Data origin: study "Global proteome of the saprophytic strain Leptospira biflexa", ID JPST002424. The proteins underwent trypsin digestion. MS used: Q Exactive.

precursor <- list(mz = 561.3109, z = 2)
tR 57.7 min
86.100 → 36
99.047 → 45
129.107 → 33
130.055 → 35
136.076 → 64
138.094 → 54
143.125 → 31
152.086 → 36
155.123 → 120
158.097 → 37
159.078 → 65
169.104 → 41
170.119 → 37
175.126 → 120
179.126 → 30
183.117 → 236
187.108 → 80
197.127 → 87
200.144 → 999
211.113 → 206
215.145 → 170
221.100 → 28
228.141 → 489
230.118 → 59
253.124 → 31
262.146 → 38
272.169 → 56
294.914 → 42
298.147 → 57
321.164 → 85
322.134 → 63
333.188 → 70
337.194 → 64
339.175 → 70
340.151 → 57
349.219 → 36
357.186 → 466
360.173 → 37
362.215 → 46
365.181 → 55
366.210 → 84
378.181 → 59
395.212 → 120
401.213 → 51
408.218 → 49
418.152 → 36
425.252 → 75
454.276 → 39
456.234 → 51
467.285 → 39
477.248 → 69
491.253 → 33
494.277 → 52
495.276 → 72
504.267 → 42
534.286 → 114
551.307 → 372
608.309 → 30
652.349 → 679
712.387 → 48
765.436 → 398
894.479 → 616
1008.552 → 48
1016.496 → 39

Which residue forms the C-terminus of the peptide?
Arginine (R).

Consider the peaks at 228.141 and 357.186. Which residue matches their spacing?
The gap amounts to 129.045; the matching residue is glutamate (E) at residue mass 129.043.

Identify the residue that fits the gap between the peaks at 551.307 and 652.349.
They sit 101.042 apart, and that matches threonine (T) (residue mass 101.048).

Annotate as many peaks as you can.
200.144 is a2 | 652.349 is y6 | 894.479 is y8 | 228.141 is b2 | 357.186 is b3 | 765.436 is y7 | 551.307 is y5 | 211.113 is b2-NH3 | 215.145 is int. IT | 175.126 is y1 | 395.212 is y3 | 534.286 is y5-NH3 | 321.164 is y2-NH3 | 495.276 is y9-H2O 2+ | 339.175 is b3-H2O | 477.248 is y4-NH3 | 159.078 is int. TG | 136.076 is imm Y | 378.181 is y3-NH3 | 340.151 is b3-NH3 | 272.169 is int. ITG | 494.277 is y4 | 401.213 is int. EITG | 504.267 is y9 2+ | 158.097 is y1-NH3 | 86.100 is imm L/I | 221.100 is int. GY

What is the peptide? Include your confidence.
1. NLEITGVGYR (confidence 0.99)